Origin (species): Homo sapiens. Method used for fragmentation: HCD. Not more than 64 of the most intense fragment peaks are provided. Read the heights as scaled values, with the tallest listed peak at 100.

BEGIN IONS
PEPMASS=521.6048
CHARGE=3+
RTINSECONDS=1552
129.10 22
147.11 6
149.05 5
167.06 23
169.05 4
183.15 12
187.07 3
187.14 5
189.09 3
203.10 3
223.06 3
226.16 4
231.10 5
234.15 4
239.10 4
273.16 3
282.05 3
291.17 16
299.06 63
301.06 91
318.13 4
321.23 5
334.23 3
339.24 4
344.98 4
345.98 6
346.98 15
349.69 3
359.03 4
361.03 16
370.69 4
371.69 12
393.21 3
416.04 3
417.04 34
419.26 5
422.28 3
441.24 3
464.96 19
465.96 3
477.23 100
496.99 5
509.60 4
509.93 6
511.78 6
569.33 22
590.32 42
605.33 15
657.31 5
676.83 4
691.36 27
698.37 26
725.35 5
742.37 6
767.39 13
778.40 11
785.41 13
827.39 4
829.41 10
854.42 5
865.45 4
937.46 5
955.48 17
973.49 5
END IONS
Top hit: KPITEESSTLGEGSK
Certainty: confident, 99%
Could also be: nothing close
PTMs: none | Matched intensity: 47% | Taxon: Homo sapiens | Residues whose order the peaks leave open: K1-P2, T4-E5, G11-E12
Labelled peaks:
129.10  y1-18
147.11  y1
187.07  internal GE
189.09  internal ST
203.10  internal TE-28
226.16  b2
231.10  internal TE
234.15  y2
273.16  y3-18
291.17  y3
321.23  b3-18
339.24  b3
349.69  b6(2+)
393.21  b7(2+)
422.28  b4-18
441.24  internal PITE
477.23  y5
569.33  b5
590.32  y6
657.31  internal PITEES
691.36  y7
698.37  b6
767.39  b7-18
778.40  y8
785.41  b7
854.42  b8-18
955.48  b9-18
973.49  b9